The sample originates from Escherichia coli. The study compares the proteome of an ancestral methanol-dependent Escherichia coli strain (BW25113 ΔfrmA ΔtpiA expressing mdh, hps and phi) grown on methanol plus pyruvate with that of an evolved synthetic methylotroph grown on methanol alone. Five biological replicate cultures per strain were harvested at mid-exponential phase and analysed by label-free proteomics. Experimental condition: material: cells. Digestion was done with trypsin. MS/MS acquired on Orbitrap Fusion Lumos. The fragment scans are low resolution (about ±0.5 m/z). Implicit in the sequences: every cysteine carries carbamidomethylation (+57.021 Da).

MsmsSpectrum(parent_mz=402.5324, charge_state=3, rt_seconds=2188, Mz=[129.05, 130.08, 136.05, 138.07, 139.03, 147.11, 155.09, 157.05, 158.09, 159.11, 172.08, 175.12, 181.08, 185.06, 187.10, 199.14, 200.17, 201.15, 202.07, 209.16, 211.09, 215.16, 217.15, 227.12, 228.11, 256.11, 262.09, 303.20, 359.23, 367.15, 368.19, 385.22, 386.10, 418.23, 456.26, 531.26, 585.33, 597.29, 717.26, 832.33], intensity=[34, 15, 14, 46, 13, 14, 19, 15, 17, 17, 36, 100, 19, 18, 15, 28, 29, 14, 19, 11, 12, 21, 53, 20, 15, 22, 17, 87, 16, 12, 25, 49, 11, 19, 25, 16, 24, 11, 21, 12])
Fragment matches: 157.05 y1-H2O; 158.09 y1-NH3; 175.12 y1; 217.15 a2; 227.12 b2-H2O; 303.20 y2; 359.23 y6++ or y9+++; 418.23 y3; 531.26 y4; 717.26 y6; 832.33 y7
Proposed peptides:
#1 MIEDGELDKR, probability 99%
Calculated monoisotopic mass: 1204.5758 Da
Precursor error: -0.3 ppm
Matched intensity: 38%
Backbone bonds with an ion: 6 of 9
Protein match: Xylose isomerase (xylA, Q7A9X4)
Location: 373-382
Observed mass: 1204.575 Da
Order taken from the database: M1-E3, G5-E6